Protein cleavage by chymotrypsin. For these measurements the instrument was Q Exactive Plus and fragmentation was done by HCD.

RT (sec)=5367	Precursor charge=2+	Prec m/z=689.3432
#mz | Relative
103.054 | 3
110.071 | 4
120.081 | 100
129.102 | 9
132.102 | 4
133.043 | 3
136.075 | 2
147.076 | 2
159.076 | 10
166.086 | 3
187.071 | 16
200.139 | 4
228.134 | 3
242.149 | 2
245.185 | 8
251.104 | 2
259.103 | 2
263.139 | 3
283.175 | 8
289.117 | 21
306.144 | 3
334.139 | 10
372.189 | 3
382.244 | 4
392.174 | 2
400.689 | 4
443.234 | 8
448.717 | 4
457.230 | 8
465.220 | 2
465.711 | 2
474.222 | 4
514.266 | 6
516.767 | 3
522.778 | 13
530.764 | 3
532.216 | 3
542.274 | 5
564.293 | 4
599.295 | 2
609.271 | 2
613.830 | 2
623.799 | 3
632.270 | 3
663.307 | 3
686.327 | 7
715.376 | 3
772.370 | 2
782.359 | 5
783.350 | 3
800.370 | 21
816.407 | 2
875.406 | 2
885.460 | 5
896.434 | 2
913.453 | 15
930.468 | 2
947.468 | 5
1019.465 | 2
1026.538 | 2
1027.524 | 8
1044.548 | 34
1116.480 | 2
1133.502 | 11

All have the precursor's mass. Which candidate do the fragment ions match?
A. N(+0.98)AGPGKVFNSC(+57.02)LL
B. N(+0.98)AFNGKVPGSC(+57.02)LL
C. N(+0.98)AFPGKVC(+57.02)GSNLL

Choice C, N(+0.98)AFPGKVC(+57.02)GSNLL. Matches among the b and y ions: 5 for A, 8 for B and 12 for C.

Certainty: 98%
Matched peaks: 120.081 immonium F | 1044.548 y10 | 187.071 b2 | 522.778 y10^2 | 1133.502 b11 | 334.139 b3 | 159.076 a2 | 1027.524 y10-17 | 245.185 y2 | 283.175 internal-PGK | 514.266 y10-17^2 | 542.274 internal-PGKVC(+57.02) | 200.139 internal-NL-28 | 132.102 y1 | 382.244 internal-PGKV | 306.144 a3 | 715.376 b7 | 663.307 y6 | 228.134 internal-NL | 623.799 b12^2 | 133.043 immonium C(cam) | 372.189 internal-GSNL | 1019.465 b10 | 1026.538 y10-18 | 875.406 b8 | 599.295 internal-PGKVC(+57.02)G | 259.103 internal-GSN | 1116.480 b11-17 | 930.468 y9-17